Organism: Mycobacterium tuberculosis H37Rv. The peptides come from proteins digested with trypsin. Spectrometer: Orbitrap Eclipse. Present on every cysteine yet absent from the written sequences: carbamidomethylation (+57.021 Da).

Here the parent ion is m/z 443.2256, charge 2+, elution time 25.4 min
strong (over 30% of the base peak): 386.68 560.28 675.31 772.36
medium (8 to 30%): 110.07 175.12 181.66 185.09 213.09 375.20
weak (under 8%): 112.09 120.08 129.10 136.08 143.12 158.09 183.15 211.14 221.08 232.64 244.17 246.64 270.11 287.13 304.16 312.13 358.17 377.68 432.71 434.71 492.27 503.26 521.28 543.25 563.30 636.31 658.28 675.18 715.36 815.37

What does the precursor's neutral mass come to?
884.437 Da, the result of (m/z minus 1.00728) times 2.

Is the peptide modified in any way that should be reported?
None to report.

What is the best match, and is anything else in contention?
LPDGQAER
Reliability: confident, 99%
Other contenders: none close

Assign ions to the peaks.
y1 +R: 175.12
y2 +E: 304.16
y3 +A: 375.20
y4 +Q: 503.26
y5 +G: 560.28
y6 +D: 675.31
y7 +P: 772.36
y7^2: 386.68
b2 +LP: 211.14
y1-NH3: 158.09
y2-NH3: 287.13
y3-NH3: 358.17
y5-NH3: 543.25
y6-NH3: 658.28
y7-H2O^2: 377.68
a2: 183.15
parent-NH3^2: 434.71
internal-PD-CO: 185.09
internal-PD: 213.09
internal-PDG: 270.11
imm. R-NH3: 112.09

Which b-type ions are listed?
b2.